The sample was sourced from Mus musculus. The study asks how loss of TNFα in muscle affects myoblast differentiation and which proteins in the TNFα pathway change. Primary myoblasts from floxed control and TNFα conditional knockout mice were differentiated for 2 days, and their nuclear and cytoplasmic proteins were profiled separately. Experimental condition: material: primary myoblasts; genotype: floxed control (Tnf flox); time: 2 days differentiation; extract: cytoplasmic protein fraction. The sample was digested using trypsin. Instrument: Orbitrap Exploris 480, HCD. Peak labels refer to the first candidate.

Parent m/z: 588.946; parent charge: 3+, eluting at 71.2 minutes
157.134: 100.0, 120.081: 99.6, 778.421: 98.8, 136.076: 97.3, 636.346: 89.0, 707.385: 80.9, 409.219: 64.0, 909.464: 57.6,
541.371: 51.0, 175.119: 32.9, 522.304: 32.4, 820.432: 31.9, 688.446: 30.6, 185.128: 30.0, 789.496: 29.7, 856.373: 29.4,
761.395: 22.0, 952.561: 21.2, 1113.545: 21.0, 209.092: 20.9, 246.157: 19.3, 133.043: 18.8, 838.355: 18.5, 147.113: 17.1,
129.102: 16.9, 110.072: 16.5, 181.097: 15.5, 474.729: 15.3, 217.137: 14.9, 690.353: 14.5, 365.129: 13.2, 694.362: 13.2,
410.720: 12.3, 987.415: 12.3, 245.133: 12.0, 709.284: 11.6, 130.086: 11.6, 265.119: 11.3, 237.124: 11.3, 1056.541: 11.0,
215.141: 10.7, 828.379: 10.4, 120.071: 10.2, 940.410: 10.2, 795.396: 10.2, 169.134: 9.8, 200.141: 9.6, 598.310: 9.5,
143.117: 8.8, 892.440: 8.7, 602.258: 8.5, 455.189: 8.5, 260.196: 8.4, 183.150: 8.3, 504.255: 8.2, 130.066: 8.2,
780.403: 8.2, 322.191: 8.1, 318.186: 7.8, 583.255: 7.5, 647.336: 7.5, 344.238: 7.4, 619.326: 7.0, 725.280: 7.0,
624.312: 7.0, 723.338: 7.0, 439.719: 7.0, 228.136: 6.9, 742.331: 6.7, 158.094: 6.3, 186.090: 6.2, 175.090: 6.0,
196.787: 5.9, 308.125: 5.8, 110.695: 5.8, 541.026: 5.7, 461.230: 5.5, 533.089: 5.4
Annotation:
mz,ion
120.081,F immonium
133.043,C(cam) immonium
136.076,Y immonium
157.134,a2
158.094,y1-NH3
175.119,y1
185.128,b2
186.090,int. AN
200.141,int. NL-CO
228.136,int. NL
246.157,y2
308.125,int. SGY
365.129,int. C(+57.02)GF
409.219,y3
522.304,y4
619.326,y5-NH3
636.346,y5
690.353,y6-NH3
707.385,y6
761.395,y7-NH3
778.421,y7
838.355,b8-H2O
856.373,b8
892.440,y8-NH3
909.464,y8
987.415,b9
1056.541,y9
1113.545,y10
Likeliest peptide: ALSGYC(+57.02)GFMAANLYAR
Reliability: 0.99
Other possibilities: n/a
Chemical formula: C78H117N21O22S2 | Monoisotopic mass: 1763.8123 Da | Bonds covered: 11 of 15 | Organism: Mus musculus | Measured neutral mass: 1763.816 Da | Residues the ladder does not order: A1-L2, S3-C6